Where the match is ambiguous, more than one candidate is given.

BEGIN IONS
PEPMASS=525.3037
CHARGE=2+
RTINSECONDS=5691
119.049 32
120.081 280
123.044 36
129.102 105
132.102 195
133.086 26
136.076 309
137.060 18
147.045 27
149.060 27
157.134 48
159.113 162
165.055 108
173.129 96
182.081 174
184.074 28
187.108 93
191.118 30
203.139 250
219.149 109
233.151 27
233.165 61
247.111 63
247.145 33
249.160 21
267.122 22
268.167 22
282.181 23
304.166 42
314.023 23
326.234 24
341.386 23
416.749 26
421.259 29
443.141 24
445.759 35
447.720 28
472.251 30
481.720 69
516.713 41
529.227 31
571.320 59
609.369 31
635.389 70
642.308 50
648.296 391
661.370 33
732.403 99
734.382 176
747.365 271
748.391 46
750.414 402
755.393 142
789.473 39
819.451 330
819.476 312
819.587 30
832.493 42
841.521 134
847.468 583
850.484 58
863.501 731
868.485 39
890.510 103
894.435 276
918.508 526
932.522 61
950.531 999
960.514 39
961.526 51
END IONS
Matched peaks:
y1 +L	132.102
y2 +A	203.139
y5 +RYL	635.389
y6 +D	750.414
y7 +I	863.501
y8 +S	950.531
b2 +VS	187.108
b5 +IDR	571.320
b6 +Y	734.382
b7 +L	847.468
b8 +A	918.508
y6-H2O	732.403
y8-H2O	932.522
b3-H2O	282.181
a2	159.113
a7	819.476
a8	890.510
int(SIDR)	472.251
Imm-Y	136.076
Top hit: VSIDRYLAL [0.60] / VSLDRYLAL [0.20] / VSLDRYLAI [0.20]
The I/L forms fit the peaks equally well.

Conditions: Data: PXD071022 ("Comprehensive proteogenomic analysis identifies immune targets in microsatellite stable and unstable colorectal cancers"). The sample comes from Homo sapiens. Sample conditions: material: primary tumor tissue (colon); clinical group: colorectal adenocarcinoma; extract: HLA class I peptides (W6/32 immunoprecipitation). The spectra come from peptides that were not subjected to protease digestion. Spectra from Orbitrap Ascend.